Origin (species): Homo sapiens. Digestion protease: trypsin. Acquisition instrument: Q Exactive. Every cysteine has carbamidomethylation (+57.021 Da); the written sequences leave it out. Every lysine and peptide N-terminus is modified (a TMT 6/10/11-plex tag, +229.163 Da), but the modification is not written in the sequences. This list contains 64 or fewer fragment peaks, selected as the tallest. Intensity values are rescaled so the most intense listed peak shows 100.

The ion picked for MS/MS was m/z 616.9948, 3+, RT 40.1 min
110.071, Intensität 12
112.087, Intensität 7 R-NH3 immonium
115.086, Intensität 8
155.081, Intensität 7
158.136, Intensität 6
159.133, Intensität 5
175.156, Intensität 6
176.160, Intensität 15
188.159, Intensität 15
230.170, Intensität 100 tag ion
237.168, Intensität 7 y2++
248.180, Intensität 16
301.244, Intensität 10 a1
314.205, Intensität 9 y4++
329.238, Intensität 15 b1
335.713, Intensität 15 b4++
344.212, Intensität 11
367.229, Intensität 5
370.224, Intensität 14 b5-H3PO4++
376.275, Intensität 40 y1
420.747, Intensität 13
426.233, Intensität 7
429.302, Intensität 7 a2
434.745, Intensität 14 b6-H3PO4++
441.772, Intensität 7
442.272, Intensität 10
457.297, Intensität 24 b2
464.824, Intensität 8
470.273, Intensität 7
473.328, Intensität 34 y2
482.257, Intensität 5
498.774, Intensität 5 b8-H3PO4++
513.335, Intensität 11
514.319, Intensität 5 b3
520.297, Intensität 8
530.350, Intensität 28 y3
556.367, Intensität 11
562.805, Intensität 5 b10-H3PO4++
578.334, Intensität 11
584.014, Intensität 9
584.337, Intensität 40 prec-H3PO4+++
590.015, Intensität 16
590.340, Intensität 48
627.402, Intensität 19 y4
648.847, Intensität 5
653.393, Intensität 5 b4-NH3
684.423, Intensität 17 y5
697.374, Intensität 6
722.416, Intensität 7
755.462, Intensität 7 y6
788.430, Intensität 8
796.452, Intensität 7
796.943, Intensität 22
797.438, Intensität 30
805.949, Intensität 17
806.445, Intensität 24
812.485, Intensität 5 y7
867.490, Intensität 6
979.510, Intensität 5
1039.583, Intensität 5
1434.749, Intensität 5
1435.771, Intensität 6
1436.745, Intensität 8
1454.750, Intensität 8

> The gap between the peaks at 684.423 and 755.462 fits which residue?
It works out to 71.039, which fits alanine (A) (residue mass 71.037).

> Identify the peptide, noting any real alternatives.
VQGRS(+79.97)EAGAGPGPK
Confidence: firm
Runners-up: nothing close

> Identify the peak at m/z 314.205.
The ion observed at m/z 314.205 is y4++. It represents the last 4 residues (PGPK), charge 2+.

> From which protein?
Immortalization up-regulated protein (IMUP, Q9GZP8), residues 33 to 46.

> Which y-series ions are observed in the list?
y1, y2, y3, y4, y5, y6 and y7.

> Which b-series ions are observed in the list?
b1, b2, b3 and b4.